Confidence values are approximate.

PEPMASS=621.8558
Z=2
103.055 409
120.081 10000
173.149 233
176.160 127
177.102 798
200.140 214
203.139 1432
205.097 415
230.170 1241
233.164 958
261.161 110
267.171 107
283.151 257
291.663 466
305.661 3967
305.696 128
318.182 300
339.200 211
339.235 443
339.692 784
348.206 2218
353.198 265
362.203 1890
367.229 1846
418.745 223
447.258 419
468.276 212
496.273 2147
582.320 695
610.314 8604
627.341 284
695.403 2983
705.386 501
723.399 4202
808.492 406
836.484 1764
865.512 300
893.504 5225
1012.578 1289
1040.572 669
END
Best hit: [TMT6plex]-HENILGFIA, probability 99%
Molecular formula: C55[13C]4H92N13[15N]O15
Calculated mass: 1241.6971 Da
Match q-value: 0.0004
Observed mass: 1241.697 Da
Cleavage: one end was not made by the enzyme
Stretches of unproven order: I8-A9
Ion assignments:
120.081	immonium F
177.102	int GF-CO
203.139	y2
205.097	int GF
230.170	cleaved tag
233.164	int FI-CO
261.161	int FI
318.182	int LGF
339.235	a1
353.198	b4-H2O^2
362.203	b4^2
367.229	b1
418.745	b5^2
447.258	b6^2
468.276	a2
496.273	b2
582.320	a3
610.314	b3
695.403	a4
705.386	b4-H2O
723.399	b4
808.492	a5
836.484	b5
865.512	a6
893.504	b6
1012.578	a7
1040.572	b7

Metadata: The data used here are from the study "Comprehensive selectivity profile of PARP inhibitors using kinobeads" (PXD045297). organism=Homo sapiens. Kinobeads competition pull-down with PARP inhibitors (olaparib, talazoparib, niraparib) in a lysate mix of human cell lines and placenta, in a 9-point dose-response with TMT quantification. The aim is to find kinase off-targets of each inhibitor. Recorded for this sample: material: lysate mix of HEK293, K-562, HepG2 cells and placenta; method: kinobeads pull-down, TMT labelled. Peptides were generated by digestion with trypsin.